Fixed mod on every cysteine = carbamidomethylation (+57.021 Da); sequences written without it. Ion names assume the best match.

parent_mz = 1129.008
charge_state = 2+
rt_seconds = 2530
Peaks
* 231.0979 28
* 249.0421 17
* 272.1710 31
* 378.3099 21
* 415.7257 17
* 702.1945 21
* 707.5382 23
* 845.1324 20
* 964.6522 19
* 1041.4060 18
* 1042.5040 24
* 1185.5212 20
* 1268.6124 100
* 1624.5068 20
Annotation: 272.17 is y2; 1042.50 is y9; 1268.61 is y11; 231.10 is b2
Best hit: TEVQTDDAEPEPTESK[Acetyl]GEPR
How sure: 0.60
Other possibilities: none
Measured neutral mass: 2256.001 Da

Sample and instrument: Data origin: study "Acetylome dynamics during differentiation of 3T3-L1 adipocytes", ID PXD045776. The sample was taken from Mus musculus. Conditions of this sample: strain: 3T3-L1; material: differentiating adipocyte cells; extract: acetyl-lysine peptide immunoaffinity enrichment. The peptides result from digestion with trypsin. Source instrument: Q Exactive HF.